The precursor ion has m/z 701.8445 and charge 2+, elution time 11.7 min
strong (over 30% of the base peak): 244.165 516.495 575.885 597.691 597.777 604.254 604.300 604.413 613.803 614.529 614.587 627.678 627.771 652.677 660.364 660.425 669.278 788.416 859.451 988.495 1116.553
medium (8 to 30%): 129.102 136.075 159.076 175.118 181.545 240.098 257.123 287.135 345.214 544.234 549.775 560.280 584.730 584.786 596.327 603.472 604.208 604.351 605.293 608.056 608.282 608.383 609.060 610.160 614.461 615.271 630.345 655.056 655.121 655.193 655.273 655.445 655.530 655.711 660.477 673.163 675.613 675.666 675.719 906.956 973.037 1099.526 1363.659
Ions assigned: y1-H2O at 129.102 | b2 at 159.076 | y2 at 244.165 | b3 at 287.135 | y3 at 345.214 | b5 at 544.234 | y11-H2O²⁺ at 549.775 | y12-H2O²⁺ at 613.803 | b6 at 615.271 | y6 at 630.345 | y8 at 788.416 | y9 at 859.451 | y10 at 988.495 | y11-NH3 at 1099.526 | y11 at 1116.553
Shortlist:
- SAQQEASADVATPK, near certain
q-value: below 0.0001
Taxon: Homo sapiens
Observed mass: 1401.674 Da
Order not shown by the fragments: S1-A2, S7-A8, D9-A11, P13-K14

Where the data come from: The sample derives from Homo sapiens. Recorded for this sample: strain: JVM2; material: nuclear protein extract; genotype: BioID2 only (control); treatment: doxycycline 0.1 ug/mL and biotin 50 uM; time: 24 h; extract: streptavidin pull-down of biotinylated proteins. The protein sample was treated with trypsin for digestion. Mass spectrometer Orbitrap Fusion Lumos, fragmentation HCD.